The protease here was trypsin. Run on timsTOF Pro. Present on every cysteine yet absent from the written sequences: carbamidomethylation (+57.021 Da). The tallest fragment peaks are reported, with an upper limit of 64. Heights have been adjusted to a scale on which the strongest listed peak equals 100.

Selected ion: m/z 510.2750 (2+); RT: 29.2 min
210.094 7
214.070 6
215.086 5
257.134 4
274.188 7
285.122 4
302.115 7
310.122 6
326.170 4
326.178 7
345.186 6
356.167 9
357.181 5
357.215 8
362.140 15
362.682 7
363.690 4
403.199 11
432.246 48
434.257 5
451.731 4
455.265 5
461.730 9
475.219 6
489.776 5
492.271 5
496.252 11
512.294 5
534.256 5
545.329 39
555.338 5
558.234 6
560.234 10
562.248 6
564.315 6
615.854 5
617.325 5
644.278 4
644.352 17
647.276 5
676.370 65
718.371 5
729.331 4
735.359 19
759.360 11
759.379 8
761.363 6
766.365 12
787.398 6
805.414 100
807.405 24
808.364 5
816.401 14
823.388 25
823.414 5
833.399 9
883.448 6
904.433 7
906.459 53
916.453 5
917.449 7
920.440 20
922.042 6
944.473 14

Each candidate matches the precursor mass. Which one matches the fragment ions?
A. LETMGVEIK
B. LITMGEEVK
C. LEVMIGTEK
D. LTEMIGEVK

D

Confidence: almost certain
Marked peaks:
326.170 → b3-H2O
357.215 → y3-H2O
362.140 → int. TEM
432.246 → y4
475.219 → b4
545.329 → y5
676.370 → y6
787.398 → y7-H2O
805.414 → y7
906.459 → y8